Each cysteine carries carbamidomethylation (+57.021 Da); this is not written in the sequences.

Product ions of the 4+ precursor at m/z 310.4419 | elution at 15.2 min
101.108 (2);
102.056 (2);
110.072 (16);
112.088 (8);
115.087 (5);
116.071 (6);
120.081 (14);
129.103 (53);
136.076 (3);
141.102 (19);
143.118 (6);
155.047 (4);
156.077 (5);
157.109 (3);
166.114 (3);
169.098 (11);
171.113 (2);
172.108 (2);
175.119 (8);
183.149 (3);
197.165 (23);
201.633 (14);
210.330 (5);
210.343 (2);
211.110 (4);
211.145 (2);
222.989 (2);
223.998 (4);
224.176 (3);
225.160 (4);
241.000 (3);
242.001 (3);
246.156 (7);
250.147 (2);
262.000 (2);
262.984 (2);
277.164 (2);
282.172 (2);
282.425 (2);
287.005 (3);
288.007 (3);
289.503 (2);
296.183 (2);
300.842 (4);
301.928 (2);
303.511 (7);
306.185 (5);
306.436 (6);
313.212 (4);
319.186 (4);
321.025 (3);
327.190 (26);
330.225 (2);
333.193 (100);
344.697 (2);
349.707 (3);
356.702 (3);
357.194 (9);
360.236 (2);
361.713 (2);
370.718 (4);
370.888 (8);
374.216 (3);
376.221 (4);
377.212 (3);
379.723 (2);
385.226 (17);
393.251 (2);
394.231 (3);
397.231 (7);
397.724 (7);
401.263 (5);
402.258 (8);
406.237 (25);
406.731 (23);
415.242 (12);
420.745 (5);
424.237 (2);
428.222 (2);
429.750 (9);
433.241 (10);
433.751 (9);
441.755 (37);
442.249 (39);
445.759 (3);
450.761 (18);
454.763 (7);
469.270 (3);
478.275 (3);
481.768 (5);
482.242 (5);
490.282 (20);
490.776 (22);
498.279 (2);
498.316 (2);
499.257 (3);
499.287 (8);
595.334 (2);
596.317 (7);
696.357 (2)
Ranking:
  KLPAVGRDRRA, high
Elemental formula: C52H95N21O14
Calculated monoisotopic mass: 1237.7367 Da
Error: +1.4 ppm
Explained intensity: 54%
Backbone bonds with an ion: 6 of 10
Neutral mass: 1237.738 Da
Residues the ladder does not order: V5-D8, R10-A11
Peak annotations:
  101.11 a(1)
  112.09 immonium R-NH3
  141.10 int(PA-CO)
  143.12 int(AV-CO)
  169.10 int(PA)
  171.11 int(AV)
  183.15 int(LP-CO)
  201.63 y(3)^2
  211.15 int(LP)
  224.18 b(2)-H2O
  225.16 b(2)-NH3
  246.16 y(2)
  250.15 y(9)^4
  277.16 y(7)^3
  300.84 y(8)^3
  306.19 p-NH3^4
  306.44 p-NH3^4 M+1
  313.21 int(RR)
  333.19 y(9)^3
  356.70 y(6)-H2O^2
  357.19 y(6)-NH3^2
  370.89 y(10)^3
  393.25 b(4)-NH3
  402.26 y(3)
  406.24 y(7)-H2O^2
  406.73 y(7)-NH3^2
  415.24 y(7)^2
  441.76 y(8)-H2O^2
  442.25 y(8)-NH3^2
  450.76 y(8)^2
  490.28 y(9)-H2O^2
  490.78 y(9)-NH3^2
  499.29 y(9)^2
  596.32 int(PAVGRD)

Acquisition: The sample was prepared from Macrostomum lignano. Conditions of this sample: strain: DV1; material: tail tissue; extract: deglycosylated. Cleavage enzyme: Lys-N. Fragmentation: HCD; instrument: Q Exactive.